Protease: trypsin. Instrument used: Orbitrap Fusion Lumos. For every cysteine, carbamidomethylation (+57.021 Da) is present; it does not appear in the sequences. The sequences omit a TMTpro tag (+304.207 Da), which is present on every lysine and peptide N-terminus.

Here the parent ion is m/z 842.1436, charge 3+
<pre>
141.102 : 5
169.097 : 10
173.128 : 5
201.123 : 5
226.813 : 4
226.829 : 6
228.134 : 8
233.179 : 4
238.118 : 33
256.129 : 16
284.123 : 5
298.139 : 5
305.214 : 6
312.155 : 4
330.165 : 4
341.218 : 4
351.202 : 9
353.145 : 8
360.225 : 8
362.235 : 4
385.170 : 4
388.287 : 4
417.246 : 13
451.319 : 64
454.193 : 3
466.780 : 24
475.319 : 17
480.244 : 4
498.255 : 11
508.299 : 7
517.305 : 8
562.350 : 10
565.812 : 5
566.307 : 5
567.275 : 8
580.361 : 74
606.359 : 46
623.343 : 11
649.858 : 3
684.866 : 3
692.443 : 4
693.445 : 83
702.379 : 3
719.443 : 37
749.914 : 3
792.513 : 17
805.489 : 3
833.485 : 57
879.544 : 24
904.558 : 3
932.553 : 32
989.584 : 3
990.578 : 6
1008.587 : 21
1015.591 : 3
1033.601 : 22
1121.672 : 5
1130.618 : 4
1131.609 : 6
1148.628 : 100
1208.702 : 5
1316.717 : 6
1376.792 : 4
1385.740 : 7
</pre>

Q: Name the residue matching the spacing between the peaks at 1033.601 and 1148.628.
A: The match is aspartate (D): gap 115.027, residue mass 115.027.

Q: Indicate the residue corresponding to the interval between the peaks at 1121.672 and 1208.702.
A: Difference 87.030, in line with serine (S) (residue mass 87.032).

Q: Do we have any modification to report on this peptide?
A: None to report.

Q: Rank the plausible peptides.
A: GLMLNVTDPASIESVLEK, 0.99

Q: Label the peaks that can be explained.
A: 141.102: internal-PA-CO, 169.097: internal-PA, 173.128: internal-VT-CO, 201.123: internal-VT, 228.134: internal-LN, 238.118: internal-PAS-H2O, 256.129: internal-PAS, 284.123: internal-DPA, 305.214: intact tag, 312.155: internal-SIE-H2O, 330.165: internal-SIE, 362.235: b1+, 385.170: internal-TDPA, 451.319: y1+, 475.319: b2+, 498.255: internal-PASIE, 562.350: y2-H2O+, 580.361: y2+, 606.359: b3+, 693.445: y3+, 719.443: b4+, 792.513: y4+, 805.489: a5+, 833.485: b5+, 879.544: y5+, 904.558: a6+, 932.553: b6+, 990.578: y6-H2O+, 1008.587: y6+, 1015.591: b7-H2O+, 1033.601: b7+, 1121.672: y7+, 1130.618: b8-H2O+, 1131.609: b8-NH3+, 1148.628: b8+, 1208.702: y8+, 1316.717: b10+, 1376.792: y10+, 1385.740: b11-H2O+

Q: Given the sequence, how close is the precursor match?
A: Calculated m/z: 842.1445; error: -1.0 ppm.